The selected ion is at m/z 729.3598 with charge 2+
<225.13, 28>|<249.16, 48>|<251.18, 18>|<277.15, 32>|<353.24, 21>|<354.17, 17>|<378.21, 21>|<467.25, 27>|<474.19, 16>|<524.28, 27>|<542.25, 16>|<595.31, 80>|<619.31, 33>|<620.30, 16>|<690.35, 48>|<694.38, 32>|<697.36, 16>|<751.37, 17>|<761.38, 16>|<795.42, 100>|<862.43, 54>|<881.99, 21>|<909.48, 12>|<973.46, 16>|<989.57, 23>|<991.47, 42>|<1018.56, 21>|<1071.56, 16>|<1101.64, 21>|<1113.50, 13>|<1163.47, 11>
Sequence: (-17.03)-QLELETAASLEDR (very likely)
Modified residues: cyclisation to pyroglutamate on the N-terminus | Formula: C61H100N16O25 | Monoisotopic mass: 1456.7046 Da | Intensity explained: 27% | Cleavages seen: 5 of 12 | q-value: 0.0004 | From protein: Merlin/moesin/ezrin/radixin (D915_005937, A0A4E0RBC1) | Residues: 319-331 | Measured neutral mass: 1456.705 Da
Peak identities:
862.43,y8
690.35,y6
991.47,y9
619.31,y5
467.25,b4
761.38,y7
973.46,y9-H2O

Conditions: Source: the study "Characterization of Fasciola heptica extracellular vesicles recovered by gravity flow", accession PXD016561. In terms of species, the sample is from Fasciola hepatica. The study characterises the protein cargo of extracellular vesicles released in vitro by adult Fasciola hepatica and isolated by a gravity flow dialysis method, comparing it with vesicles from differential centrifugation, and tests their immunomodulatory effects on murine dendritic cells. The deposited data are a shotgun proteomics identification of the gravity-flow vesicles. Sample details: material: extracellular vesicles from excretory-secretory products; time: adult stage, 5 h culture; extract: gravity flow dialysis isolation. Peptides were generated by digestion with trypsin.